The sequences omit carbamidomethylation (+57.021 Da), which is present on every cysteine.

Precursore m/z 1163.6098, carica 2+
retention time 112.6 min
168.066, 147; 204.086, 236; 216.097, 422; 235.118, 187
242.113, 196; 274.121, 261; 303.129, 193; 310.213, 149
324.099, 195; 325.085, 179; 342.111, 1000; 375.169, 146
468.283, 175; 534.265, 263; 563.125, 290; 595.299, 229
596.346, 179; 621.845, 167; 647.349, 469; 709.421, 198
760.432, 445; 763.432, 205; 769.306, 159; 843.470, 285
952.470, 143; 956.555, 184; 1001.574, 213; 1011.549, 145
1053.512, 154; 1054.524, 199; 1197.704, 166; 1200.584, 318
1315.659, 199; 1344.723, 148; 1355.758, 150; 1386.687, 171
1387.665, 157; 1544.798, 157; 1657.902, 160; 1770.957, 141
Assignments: 342.11 is y2 +CY, 1315.66 is y11, 216.10 is b2 +SQ, 303.13 is b3 +S, 1011.55 is b10, 1344.72 is b13 +PHV, 1544.80 is b15 +EA, 1657.90 is b16 +L, 1770.96 is b17 +L, 324.10 is y2-H2O, 1200.58 is y10-H2O, 242.11 is int. SPG, 375.17 is int. TLC, 468.28 is int. PGSLL, 534.27 is int. PHVEA, 647.35 is int. PHVEAL
Best hit: SQSPGSLLQLPHVEALLTLCY
Confidence: 90%
Mods: only the fixed ones | Molecular formula: C104H168N26O32S | Precursor mass error: +0.5 ppm | Intensity explained: 47% | Bonds covered: 8 of 20 | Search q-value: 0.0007 | Peptide ends: one end was not made by the enzyme

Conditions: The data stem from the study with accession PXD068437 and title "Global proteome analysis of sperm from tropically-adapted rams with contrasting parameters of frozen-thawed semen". The analysed material came from Ovis aries. Label-free shotgun proteomics of sperm from tropically adapted hair rams classified as high or low semen freezability based on the loss of post-thaw motility. Each ram contributed two pooled sperm samples, from odd- and even-numbered collection days, each run in technical duplicate. The aim was to find proteins linked to sperm cryotolerance. Enzyme: trypsin. Instrument for these spectra: Q Exactive Plus.